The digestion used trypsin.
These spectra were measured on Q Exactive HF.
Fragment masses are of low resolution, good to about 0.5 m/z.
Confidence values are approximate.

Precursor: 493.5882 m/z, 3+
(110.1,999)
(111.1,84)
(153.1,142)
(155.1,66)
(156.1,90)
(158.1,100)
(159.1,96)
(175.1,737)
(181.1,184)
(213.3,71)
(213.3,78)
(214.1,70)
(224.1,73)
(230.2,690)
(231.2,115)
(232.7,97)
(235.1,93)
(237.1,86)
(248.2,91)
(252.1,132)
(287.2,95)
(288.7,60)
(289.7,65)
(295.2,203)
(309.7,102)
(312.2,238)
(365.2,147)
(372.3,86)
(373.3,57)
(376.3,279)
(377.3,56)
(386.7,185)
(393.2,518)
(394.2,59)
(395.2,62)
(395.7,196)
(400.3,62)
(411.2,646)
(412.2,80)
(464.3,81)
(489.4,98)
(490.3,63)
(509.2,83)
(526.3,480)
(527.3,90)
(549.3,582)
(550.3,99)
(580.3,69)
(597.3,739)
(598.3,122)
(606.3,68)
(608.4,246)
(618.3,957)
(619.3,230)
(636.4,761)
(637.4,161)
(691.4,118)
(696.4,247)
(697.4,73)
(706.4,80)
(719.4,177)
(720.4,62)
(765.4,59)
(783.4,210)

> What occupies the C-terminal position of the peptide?
Arginine (R).

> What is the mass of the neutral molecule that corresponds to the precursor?
1477.743 Da, found by subtracting 1.00728 from the m/z and multiplying the difference by 3.

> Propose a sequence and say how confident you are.
1. [TMT6plex]-YVGSM[Oxidation]VADVHR, 0.90
2. [TMT6plex]-MAGEAATEARSR, 0.05

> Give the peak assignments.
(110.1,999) Imm-H
(111.1,84) ?
(153.1,142) ?
(155.1,66) ?
(156.1,90) ?
(158.1,100) y1-NH3
(159.1,96) ?
(175.1,737) y1
(181.1,184) ?
(213.3,71) ?
(213.3,78) ?
(214.1,70) ?
(224.1,73) ?
(230.2,690) ?
(231.2,115) ?
(232.7,97) ?
(235.1,93) ?
(237.1,86) ?
(248.2,91) ?
(252.1,132) ?
(287.2,95) ?
(288.7,60) ?
(289.7,65) ?
(295.2,203) y2-NH3
(309.7,102) ?
(312.2,238) y2
(365.2,147) a1
(372.3,86) ?
(373.3,57) ?
(376.3,279) ?
(377.3,56) ?
(386.7,185) ?
(393.2,518) b1
(394.2,59) ?
(395.2,62) ?
(395.7,196) ?
(400.3,62) ?
(411.2,646) y3
(412.2,80) y3 iso1
(464.3,81) a2
(489.4,98) ?
(490.3,63) ?
(509.2,83) y4-NH3
(526.3,480) y4
(527.3,90) y4 iso1
(549.3,582) b3
(550.3,99) b3 iso1
(580.3,69) y5-NH3
(597.3,739) y5
(598.3,122) y5 iso1
(606.3,68) ?
(608.4,246) a4
(618.3,957) b4-H2O
(619.3,230) b4-H2O iso1
(636.4,761) b4
(637.4,161) b4 iso1
(691.4,118) ?
(696.4,247) y6
(697.4,73) y6 iso1
(706.4,80) ?
(719.4,177) ?
(720.4,62) ?
(765.4,59) b5-H2O
(783.4,210) b5